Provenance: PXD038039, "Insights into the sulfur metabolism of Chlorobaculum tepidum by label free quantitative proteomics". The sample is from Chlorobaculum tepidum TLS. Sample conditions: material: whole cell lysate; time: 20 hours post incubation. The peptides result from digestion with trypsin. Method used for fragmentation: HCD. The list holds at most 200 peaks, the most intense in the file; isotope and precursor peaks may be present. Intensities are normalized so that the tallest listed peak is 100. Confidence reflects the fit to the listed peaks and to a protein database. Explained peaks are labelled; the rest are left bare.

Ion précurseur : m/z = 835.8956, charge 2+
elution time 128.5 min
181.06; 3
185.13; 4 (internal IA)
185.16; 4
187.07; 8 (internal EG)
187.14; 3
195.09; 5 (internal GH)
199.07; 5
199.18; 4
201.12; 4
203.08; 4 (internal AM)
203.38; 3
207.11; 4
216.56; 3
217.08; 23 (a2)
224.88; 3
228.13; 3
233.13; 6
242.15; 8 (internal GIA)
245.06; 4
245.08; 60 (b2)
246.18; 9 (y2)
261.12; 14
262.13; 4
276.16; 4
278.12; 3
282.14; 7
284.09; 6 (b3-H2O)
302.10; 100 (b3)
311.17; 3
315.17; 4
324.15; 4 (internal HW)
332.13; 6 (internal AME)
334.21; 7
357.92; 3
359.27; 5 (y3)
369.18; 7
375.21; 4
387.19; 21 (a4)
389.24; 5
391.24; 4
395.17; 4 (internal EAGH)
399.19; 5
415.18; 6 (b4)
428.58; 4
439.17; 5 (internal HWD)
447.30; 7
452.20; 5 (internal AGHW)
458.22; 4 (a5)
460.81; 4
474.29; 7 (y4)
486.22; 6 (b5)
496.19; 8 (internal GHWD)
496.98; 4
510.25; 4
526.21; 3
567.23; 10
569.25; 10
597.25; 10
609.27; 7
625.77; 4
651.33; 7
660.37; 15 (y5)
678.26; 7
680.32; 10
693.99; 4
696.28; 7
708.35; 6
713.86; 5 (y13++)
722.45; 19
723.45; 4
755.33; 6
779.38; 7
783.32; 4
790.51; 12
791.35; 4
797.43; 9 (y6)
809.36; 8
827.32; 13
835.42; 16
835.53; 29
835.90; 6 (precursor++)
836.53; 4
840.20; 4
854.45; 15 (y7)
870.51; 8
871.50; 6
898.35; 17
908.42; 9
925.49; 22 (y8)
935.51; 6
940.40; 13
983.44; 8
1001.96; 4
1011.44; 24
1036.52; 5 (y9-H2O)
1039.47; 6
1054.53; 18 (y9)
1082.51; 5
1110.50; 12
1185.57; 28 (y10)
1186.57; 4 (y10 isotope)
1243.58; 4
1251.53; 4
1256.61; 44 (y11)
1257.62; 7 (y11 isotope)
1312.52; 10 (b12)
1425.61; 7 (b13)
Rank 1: DEGIAMEAGHWDLVK
Match probability: 0.99
Alternative assignments: none found
Mods: none
Elemental formula: C73H111N19O24S
Bonds covered: 12 of 14
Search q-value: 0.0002
Protein: Sulfite reductase, dissimilatory-type, gamma subunit (dsrC-1, Q8K5F4)
Location: 35-49
Neutral mass: 1669.777 Da
Cleavage: one end was not made by the enzyme